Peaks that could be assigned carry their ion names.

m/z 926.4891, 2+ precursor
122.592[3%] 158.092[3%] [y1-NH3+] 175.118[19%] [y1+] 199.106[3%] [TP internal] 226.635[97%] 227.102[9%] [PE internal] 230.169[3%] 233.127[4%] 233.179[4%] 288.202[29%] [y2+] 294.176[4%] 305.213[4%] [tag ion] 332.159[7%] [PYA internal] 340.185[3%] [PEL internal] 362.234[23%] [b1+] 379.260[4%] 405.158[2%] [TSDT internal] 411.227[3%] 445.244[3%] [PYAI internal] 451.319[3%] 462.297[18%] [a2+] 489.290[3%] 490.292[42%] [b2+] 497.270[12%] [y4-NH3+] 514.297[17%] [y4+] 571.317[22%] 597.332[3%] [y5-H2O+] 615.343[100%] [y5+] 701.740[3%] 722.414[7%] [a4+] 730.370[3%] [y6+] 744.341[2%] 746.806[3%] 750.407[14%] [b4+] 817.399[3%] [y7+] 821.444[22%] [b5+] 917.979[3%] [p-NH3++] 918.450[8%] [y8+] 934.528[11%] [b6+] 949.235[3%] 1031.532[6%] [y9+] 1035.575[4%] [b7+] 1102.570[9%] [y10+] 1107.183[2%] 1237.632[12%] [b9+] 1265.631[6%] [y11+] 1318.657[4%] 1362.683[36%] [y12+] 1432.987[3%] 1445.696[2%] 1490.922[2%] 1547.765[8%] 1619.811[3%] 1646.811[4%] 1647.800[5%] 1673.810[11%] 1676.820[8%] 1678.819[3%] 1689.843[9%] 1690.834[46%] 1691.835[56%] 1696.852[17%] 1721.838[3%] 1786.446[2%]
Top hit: [+304.2071]-GQPYAITSDTPELR
How sure: very strong, 99%
PTMs: a TMTpro tag on the N-terminus; Molecular formula: C75[13C]7H131N19[15N]2O27; Error: -3.4 ppm; Intensity explained: 56%; Bonds covered: 12 of 13; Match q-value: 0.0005; Measured neutral mass: 1850.964 Da; Order not shown by the fragments: P11-E12

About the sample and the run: The sample under study is from Mus musculus. Recorded for this sample: material: tibialis anterior muscle; fraction: 54. The sample was digested using trypsin. Fragmentation by HCD; spectra measured on Orbitrap Exploris 480.